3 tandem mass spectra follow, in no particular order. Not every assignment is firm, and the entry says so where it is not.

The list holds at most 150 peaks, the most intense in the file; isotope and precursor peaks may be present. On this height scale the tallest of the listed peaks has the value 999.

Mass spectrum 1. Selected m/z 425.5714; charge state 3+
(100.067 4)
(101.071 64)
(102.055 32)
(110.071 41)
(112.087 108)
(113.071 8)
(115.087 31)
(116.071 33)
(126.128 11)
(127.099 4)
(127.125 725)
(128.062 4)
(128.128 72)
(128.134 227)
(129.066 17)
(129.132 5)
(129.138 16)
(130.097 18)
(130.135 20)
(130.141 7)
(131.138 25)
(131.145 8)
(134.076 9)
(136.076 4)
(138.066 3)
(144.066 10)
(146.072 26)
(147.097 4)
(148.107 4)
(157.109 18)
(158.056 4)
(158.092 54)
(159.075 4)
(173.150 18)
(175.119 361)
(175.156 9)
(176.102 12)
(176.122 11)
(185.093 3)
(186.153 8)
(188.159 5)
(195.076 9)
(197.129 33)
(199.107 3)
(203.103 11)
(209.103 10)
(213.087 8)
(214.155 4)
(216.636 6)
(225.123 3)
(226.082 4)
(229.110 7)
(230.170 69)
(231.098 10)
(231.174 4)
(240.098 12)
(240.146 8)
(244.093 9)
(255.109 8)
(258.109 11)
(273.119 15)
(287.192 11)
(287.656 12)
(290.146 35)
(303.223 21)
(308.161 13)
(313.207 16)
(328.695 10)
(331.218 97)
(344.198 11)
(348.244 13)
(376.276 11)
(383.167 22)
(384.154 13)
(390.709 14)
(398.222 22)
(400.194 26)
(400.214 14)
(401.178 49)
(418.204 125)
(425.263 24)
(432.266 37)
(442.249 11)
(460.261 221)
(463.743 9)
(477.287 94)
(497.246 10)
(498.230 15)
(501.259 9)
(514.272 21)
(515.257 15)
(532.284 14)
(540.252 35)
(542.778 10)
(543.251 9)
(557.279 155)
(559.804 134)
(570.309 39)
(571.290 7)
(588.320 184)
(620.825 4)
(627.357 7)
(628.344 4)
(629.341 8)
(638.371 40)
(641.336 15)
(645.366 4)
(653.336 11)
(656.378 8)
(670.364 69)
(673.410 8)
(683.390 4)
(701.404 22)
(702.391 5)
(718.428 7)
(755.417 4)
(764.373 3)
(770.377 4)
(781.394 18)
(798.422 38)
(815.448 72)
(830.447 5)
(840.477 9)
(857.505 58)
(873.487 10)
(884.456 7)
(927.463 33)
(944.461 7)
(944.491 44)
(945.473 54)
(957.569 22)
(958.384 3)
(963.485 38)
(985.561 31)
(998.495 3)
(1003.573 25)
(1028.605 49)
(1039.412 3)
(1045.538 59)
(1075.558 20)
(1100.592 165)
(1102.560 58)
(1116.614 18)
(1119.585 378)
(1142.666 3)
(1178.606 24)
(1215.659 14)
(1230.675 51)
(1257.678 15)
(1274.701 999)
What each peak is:
175.119: y1+
290.146: y2+
418.204: y3+
287.656: y4++
344.198: y5++
815.448: y6+
944.491: y7+
331.218: b1+
460.261: b2+
588.320: b3+
701.404: b4+
857.505: b5+
985.561: b6+
1100.592: b7+
157.109: y1-H2O+
158.092: y1-NH3+
273.119: y2-NH3+
400.194: y3-H2O+
401.178: y3-NH3+
557.279: y4-NH3+
670.364: y5-NH3+
798.422: y6-NH3+
927.463: y7-NH3+
463.743: y7-H2O++
442.249: b2-H2O+
570.309: b3-H2O+
571.290: b3-NH3+
683.390: b4-H2O+
840.477: b5-NH3+
303.223: a1+
432.266: a2+
673.410: a4+
957.569: a6+
1274.701: precursor+
240.098: internal EQ-H2O
244.093: internal QD
258.109: internal EQ
101.071: Imm-Q
102.055: Imm-E
112.087: Imm-R-NH3
230.170: whole tag
126.128: reporter
127.125: reporter
128.128: reporter
128.134: reporter
129.132: reporter
129.138: reporter
130.135: reporter
130.141: reporter
131.138: reporter
131.145: reporter
176.122: y1+ isotope
231.174: whole tag isotope
Ranking:
* (tmt)-TEQIRQDR [firm]
Modifications: a TMT 6/10/11-plex tag on the N-terminus; Chemical formula: C49[13C]4H92N17[15N]O18; Precursor error: -1.4 ppm; Intensity explained: 70%; Cleavages seen: 7 of 7; Taxon: Homo sapiens

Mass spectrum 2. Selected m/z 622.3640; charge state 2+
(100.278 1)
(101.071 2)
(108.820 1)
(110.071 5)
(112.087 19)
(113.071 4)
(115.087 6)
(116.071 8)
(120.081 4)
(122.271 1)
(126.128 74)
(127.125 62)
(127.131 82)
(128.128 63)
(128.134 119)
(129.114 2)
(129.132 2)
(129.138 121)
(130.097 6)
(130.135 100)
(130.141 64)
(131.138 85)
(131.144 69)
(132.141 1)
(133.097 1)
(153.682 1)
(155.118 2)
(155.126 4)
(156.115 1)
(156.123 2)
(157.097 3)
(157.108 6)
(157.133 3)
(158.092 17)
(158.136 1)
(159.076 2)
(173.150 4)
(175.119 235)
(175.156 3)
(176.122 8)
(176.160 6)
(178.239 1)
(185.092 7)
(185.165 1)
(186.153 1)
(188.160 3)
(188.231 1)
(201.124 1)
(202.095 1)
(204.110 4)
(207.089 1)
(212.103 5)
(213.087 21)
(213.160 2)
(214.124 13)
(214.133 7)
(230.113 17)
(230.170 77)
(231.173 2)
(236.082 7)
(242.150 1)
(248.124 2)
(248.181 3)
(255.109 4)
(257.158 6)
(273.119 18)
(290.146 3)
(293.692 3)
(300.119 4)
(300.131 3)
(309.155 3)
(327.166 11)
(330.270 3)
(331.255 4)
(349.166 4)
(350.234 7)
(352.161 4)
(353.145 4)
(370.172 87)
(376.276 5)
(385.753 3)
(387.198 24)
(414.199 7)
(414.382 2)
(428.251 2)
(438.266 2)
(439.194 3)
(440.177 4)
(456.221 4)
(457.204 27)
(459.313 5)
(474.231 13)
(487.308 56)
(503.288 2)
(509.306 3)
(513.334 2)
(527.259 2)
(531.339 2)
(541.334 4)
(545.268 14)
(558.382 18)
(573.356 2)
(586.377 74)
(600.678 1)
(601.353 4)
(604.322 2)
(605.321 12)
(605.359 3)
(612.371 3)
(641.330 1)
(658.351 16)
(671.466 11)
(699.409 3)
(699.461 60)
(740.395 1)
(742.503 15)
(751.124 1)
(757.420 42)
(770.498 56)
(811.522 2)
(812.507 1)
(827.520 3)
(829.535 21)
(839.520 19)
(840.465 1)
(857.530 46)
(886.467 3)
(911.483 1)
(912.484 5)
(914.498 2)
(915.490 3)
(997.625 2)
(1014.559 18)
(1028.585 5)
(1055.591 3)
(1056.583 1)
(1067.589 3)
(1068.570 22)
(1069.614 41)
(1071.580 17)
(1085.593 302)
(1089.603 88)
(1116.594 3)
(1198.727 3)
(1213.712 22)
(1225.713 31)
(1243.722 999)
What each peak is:
175.119: y1+
290.146: y2+
387.198: y3+
474.231: y4+
545.268: y5+
658.351: y6+
757.420: y7+
886.467: y8+
487.308: b2+
586.377: b3+
699.461: b4+
350.234: b4++
770.498: b5+
385.753: b5++
857.530: b6+
1069.614: b8+
157.108: y1-H2O+
158.092: y1-NH3+
273.119: y2-NH3+
370.172: y3-NH3+
456.221: y4-H2O+
457.204: y4-NH3+
527.259: y5-H2O+
641.330: y6-NH3+
740.395: y7-NH3+
839.520: b6-H2O+
330.270: a1+
459.313: a2+
558.382: a3+
671.466: a4+
742.503: a5+
829.535: a6+
1243.722: precursor+
300.119: internal SPD
112.087: Imm-R-NH3
129.114: Imm-R
230.170: whole tag
126.128: reporter
127.125: reporter
127.131: reporter
128.128: reporter
128.134: reporter
129.132: reporter
129.138: reporter
130.135: reporter
130.141: reporter
131.138: reporter
131.144: reporter
132.141: reporter isotope
176.122: y1+ isotope
231.173: whole tag isotope
Ranking:
* (tmt)-KEVLASPDR [fair]
* K(tmt)EVLASPDR [speculative]
Taxon: Homo sapiens

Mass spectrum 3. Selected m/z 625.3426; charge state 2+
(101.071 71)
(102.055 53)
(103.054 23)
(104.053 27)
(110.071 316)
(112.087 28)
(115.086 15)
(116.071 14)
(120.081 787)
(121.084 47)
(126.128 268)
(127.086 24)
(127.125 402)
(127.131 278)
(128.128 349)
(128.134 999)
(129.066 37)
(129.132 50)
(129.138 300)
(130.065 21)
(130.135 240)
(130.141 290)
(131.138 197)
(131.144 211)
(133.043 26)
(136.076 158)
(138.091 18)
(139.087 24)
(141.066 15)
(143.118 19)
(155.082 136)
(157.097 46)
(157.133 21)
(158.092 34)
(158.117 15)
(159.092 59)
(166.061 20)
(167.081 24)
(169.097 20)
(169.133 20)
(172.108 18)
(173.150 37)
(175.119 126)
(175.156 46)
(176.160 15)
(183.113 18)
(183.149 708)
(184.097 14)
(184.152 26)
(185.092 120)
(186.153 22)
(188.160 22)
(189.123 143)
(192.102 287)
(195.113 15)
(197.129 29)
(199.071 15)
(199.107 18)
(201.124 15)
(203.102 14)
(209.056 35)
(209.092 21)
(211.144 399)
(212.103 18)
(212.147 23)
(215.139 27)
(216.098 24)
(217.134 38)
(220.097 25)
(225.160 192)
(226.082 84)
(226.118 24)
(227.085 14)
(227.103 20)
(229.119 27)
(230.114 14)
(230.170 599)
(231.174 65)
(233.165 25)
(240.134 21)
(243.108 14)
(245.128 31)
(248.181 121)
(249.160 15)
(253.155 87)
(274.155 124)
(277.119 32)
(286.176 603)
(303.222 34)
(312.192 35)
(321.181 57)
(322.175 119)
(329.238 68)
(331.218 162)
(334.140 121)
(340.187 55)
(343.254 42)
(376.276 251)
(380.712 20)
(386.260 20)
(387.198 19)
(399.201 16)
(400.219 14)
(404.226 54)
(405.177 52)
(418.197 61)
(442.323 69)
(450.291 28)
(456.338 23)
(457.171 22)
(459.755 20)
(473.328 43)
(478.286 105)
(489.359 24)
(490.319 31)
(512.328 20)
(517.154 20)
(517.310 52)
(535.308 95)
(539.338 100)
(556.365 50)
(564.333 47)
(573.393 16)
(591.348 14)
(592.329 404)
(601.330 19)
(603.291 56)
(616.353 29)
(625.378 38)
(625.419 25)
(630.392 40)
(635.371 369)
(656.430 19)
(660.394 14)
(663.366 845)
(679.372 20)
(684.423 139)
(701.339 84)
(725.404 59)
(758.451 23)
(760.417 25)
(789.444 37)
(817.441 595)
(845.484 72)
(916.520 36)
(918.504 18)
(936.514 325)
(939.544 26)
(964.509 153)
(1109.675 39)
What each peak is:
189.123: y2+
286.176: y3+
331.218: b1+
478.286: b2+
535.308: b3+
592.329: b4+
663.366: b5+
760.417: b6+
817.441: b7+
964.509: b8+
303.222: a1+
450.291: a2+
564.333: a4+
635.371: a5+
789.444: a7+
936.514: a8+
226.118: internal GAP
399.201: internal PGFP
120.081: Imm-F
230.170: whole tag
126.128: reporter
127.125: reporter
127.131: reporter
128.128: reporter
128.134: reporter
129.132: reporter
129.138: reporter
130.135: reporter
130.141: reporter
131.138: reporter
131.144: reporter
121.084: Imm-F isotope
231.174: whole tag isotope
Ranking:
* (tmt)-TFGGAPGFPLG [firm]
Modifications: a TMT 6/10/11-plex tag on the N-terminus; Chemical formula: C57[13C]4H89N12[15N]O15; Precursor error: +0.1 ppm; Intensity explained: 58%; Cleavages seen: 9 of 10; Taxon: Homo sapiens

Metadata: organism=Homo sapiens. enzyme=trypsin. The mass spectrometer was Q Exactive HF-X. The peak lists were processed by MaxQuant, which moves fragments of known charge to their 1+ m/z.